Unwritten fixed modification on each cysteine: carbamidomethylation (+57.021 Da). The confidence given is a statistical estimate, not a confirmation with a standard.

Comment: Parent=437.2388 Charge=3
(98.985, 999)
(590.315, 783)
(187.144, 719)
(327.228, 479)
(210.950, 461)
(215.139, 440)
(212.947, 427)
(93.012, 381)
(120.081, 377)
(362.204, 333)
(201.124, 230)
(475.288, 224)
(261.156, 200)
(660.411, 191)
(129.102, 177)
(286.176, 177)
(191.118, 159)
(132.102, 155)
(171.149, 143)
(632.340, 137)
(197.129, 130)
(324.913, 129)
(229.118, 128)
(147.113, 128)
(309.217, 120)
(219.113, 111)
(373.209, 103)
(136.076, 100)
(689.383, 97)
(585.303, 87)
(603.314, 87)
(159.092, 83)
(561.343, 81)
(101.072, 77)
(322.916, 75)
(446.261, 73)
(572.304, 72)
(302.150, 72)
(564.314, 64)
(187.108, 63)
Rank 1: TLAFTSVDLTNK (near certain)
Elemental formula: C58H96N14O20 | Protein's organism: Homo sapiens | Measured neutral mass: 1308.695 Da | Order not shown by the fragments: T1-L2, F4-S6
Ions assigned:
- 147.113: y1
- 261.156: y2
- 362.204: y3
- 475.288: y4
- 590.315: y5
- 689.383: y6
- 215.139: b2
- 286.176: b3
- 129.102: y1-H2O
- 572.304: y5-H2O
- 197.129: b2-H2O
- 603.314: b6-H2O
- 187.144: a2
- 187.108: int SV
- 191.118: int AF-CO
- 201.124: int DL-CO
- 219.113: int AF
- 229.118: int DL
- 120.081: immonium F

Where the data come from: This sample is of Homo sapiens origin. Sample details: strain: A549; material: cells; treatment: TNF-alpha; extract: diGly ubiquitin remnant enrichment, SCX fractionation; method: SILAC labelling; fraction: 1. For digestion, trypsin was used. MS/MS fragmentation: HCD.